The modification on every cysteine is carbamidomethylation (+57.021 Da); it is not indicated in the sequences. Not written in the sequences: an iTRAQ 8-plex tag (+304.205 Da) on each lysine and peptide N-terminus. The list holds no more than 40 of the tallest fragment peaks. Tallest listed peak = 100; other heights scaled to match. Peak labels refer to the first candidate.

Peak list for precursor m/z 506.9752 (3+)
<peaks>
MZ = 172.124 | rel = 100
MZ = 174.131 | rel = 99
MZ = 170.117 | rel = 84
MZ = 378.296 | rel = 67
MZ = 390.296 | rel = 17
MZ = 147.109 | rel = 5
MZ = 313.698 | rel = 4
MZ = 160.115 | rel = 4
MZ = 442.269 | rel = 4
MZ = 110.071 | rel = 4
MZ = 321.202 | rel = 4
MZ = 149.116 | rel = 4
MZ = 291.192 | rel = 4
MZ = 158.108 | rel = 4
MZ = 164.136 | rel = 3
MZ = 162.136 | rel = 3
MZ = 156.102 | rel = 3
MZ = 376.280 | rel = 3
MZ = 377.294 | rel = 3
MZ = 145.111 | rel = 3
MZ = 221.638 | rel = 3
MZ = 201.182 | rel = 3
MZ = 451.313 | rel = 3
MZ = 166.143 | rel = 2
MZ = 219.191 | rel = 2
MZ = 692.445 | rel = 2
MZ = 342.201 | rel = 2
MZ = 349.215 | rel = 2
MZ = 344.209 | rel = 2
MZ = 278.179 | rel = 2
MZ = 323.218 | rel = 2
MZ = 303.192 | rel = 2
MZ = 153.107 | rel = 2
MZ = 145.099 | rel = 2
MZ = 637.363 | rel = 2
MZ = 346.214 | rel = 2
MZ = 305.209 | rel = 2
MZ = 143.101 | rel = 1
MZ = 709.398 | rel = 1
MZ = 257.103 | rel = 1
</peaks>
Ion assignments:
  451.313 y1
  709.398 y3
  442.269 b1
  221.638 b1^2+
  278.179 b2^2+
  313.698 b3^2+
  349.215 b4^2+
  110.071 imm(H)
  305.209 whole tag
Peptide call: HIAAIEEK
P(correct): 0.90
Elemental formula: C54[13C]14H115N17[15N]2O19 | Calculated mass: 1517.9027 Da | Mass error: +0.7 ppm | Explained intensity: 5% | Bond coverage: 6 of 7 | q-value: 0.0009 | Species: Penaeus vannamei | Stretches of unproven order: none

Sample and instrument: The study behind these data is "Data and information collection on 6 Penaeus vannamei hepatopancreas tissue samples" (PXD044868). The biological material was derived from Penaeus vannamei. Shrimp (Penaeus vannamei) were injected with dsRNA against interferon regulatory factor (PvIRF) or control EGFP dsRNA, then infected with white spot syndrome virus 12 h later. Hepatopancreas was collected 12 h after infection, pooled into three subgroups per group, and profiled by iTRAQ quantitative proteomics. Experimental condition: material: hepatopancreas; treatment: white spot syndrome virus infection; time: 12 h post infection. The enzyme used for digestion was trypsin. MS used: Q Exactive HF.